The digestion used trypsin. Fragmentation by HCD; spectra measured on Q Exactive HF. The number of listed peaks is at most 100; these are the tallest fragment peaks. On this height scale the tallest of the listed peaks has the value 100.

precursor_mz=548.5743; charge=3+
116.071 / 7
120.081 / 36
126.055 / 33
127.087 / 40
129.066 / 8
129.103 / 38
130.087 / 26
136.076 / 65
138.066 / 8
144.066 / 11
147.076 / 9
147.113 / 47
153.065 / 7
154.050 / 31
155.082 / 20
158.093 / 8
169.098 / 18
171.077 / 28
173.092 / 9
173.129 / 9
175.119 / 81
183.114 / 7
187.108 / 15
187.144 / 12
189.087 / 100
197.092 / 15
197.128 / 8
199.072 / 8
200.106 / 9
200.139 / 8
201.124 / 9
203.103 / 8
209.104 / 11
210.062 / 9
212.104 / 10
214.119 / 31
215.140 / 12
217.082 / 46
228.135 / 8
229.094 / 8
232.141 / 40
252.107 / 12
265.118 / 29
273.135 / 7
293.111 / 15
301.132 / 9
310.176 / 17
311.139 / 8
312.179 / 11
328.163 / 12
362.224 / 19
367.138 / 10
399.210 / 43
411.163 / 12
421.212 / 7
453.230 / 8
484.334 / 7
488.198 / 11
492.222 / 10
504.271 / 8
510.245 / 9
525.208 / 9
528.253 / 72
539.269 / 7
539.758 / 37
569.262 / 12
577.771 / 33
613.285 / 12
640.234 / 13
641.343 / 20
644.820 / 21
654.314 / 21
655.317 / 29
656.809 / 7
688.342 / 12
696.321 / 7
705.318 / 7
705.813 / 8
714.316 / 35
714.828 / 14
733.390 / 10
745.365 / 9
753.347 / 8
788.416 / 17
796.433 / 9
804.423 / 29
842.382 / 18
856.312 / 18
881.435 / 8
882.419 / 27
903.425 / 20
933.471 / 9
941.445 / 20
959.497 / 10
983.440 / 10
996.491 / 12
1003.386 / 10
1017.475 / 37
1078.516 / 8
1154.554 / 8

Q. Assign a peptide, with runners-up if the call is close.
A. SEDSAHNDFIESHR
Match probability: 99%
Competing matches: -

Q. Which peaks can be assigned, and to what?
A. 120.081 imm. F; 158.093 y1-NH3; 175.119 y1; 189.087 a2; 199.072 b2-H2O; 200.106 y3^2; 217.082 b2; 312.179 y2; 367.138 int. HND; 399.210 y3; 411.163 int. DSAH; 510.245 y4-H2O; 528.253 y4; 569.262 y9-NH3^2; 577.771 y9^2; 613.285 y10^2; 641.343 y5; 656.809 y11^2; 705.318 y12-H2O^2; 705.813 y12-NH3^2; 714.316 y12^2; 788.416 y6; 856.312 b8; 903.425 y7; 1003.386 b9; 1017.475 y8; 1154.554 y9

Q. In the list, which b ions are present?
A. b2, b8 and b9.